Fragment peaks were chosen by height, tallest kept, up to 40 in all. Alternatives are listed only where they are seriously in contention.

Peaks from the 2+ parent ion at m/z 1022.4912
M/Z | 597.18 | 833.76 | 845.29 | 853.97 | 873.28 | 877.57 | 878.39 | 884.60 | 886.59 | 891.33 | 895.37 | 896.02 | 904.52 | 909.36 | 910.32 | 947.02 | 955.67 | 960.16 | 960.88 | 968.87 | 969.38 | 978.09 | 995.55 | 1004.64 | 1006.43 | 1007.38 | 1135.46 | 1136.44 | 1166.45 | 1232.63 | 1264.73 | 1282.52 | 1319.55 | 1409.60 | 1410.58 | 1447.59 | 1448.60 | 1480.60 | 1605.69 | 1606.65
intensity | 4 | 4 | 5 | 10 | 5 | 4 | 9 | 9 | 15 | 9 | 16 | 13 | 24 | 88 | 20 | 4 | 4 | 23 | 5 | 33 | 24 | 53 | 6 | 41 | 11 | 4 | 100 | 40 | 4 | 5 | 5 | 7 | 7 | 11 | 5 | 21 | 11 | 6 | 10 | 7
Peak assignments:
597.18 → y6
909.36 → y9
1166.45 → y11
1409.60 → y13
1480.60 → y14
833.76 → y15 2+
884.60 → y16 2+
878.39 → b7
1006.43 → b8
1135.46 → b9
1232.63 → b10
1319.55 → b11
1447.59 → b12
1605.69 → b14
853.97 → b15 2+
904.52 → b16 2+
978.09 → b17 2+
891.33 → y9-H2O
895.37 → b16-H2O 2+
968.87 → b17-H2O 2+
910.32 → y9 iso1
1007.38 → b8 iso1
1136.44 → b9 iso1
1410.58 → y13 iso1
1448.60 → b12 iso1
1606.65 → b14 iso1
Call: YLTWASRQEPSQGTTTFA
Posterior probability: 99%
Other possibilities: n/a
Share of listed intensity explained: 76%; Backbone bonds with an ion: 14 of 17; Source protein: Immunoglobulin heavy constant alpha 1 (IGHA1, P01876); Position in protein: 276-293

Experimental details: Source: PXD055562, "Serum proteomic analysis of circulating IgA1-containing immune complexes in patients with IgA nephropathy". Species sampled: Homo sapiens. Enzymatic digestion was performed using trypsin. The peptides were measured on LTQ Orbitrap Velos. Low-resolution MS/MS; allow 0.5 m/z on fragment masses.